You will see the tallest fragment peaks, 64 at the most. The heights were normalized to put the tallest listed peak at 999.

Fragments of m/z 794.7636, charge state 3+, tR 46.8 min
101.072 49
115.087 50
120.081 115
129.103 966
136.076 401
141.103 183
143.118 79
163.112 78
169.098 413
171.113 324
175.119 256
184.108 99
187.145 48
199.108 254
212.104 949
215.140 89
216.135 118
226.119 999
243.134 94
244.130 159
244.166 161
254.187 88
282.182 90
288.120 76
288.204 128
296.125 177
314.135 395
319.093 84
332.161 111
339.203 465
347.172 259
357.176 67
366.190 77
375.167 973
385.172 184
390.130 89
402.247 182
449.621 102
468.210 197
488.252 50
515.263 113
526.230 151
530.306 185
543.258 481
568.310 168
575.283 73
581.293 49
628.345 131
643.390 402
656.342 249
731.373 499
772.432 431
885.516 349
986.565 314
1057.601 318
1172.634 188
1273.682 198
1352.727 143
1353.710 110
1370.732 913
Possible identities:
  [+57.0215]-VSLPNYPAIPTDATLELQNLR | favoured, 75%
Precursor neutral mass: 2381.269 Da
Peak annotations:
175.119: y1 +R
288.204: y2 +L
402.247: y3 +N
530.306: y4 +Q
643.390: y5 +L
772.432: y6 +E
885.516: y7 +L
986.565: y8 +T
1057.601: y9 +A
1172.634: y10 +D
1273.682: y11 +T
1370.732: y12 +P
244.130: b2 +[+57.0215]-VS
568.310: b5 +LPN
731.373: b6 +Y
1352.727: y12-H2O
1353.710: y12-NH3
226.119: b2-H2O
339.203: b3-H2O
129.103: a1
216.135: a2
141.103: internal-PA-CO
169.098: internal-PA
171.113: internal-PT-CO
184.108: internal-PN-CO
187.145: internal-TL-CO
199.108: internal-PT
212.104: internal-PN
215.140: internal-TL
243.134: internal-LE
282.182: internal-PAI
288.120: internal-TDA
296.125: internal-PTD-H2O
314.135: internal-PTD
332.161: internal-YPA
375.167: internal-PNY
385.172: internal-PTDA
488.252: internal-LPNY
543.258: internal-PNYPA
656.342: internal-PNYPAI
101.072: Imm-Q
136.076: Imm-Y

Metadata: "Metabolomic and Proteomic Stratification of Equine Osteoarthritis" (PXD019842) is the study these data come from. This sample is of Equus caballus origin. Experimental condition: material: synovial fluid; extract: native (no depletion). Digestion enzyme: trypsin. The measurements were made on Q Exactive.